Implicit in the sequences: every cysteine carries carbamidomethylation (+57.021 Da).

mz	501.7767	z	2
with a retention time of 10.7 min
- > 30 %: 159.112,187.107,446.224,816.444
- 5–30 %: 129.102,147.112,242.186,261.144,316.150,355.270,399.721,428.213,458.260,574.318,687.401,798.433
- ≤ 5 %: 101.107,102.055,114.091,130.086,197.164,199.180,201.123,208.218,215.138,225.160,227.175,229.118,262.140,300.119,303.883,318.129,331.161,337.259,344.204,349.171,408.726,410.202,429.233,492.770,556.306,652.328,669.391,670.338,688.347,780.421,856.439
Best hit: SVEIKPSDK [99%]
PTMs: none
Molecular formula: C43H75N11O16
Precursor error: -0.5 ppm
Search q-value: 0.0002
Taxon: Homo sapiens
Order not fixed by the main ion series: none
Assignments: 101.107 is Imm-K, 102.055 is Imm-E, 129.102 is y1-18, 130.086 is y1-17, 147.112 is y1, 159.112 is a2, 187.107 is b2, 201.123 is internal-VE-28, 229.118 is internal-VE, 242.186 is internal-IK, 262.140 is y2, 300.119 is internal-PSD, 316.150 is b3, 331.161 is y3-18, 344.204 is y6^2+, 349.171 is y3, 399.721 is y7-18^2+, 408.726 is y7^2+, 428.213 is y4-18, 429.233 is b4, 446.224 is y4, 458.260 is y8^2+, 492.770 is p-18^2+, 556.306 is y5-18, 574.318 is y5, 669.391 is y6-18, 687.401 is y6, 798.433 is y7-18, 816.444 is y7, 856.439 is b8

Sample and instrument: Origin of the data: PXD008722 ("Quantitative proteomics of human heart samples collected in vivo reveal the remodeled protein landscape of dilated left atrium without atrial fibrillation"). The sample under study is from Homo sapiens. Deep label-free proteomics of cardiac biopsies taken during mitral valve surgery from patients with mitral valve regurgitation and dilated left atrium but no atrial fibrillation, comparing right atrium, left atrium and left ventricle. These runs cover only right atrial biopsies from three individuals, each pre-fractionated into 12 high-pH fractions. Proteolysis: trypsin. The fragmentation method was HCD, and the measurements were made on Q Exactive.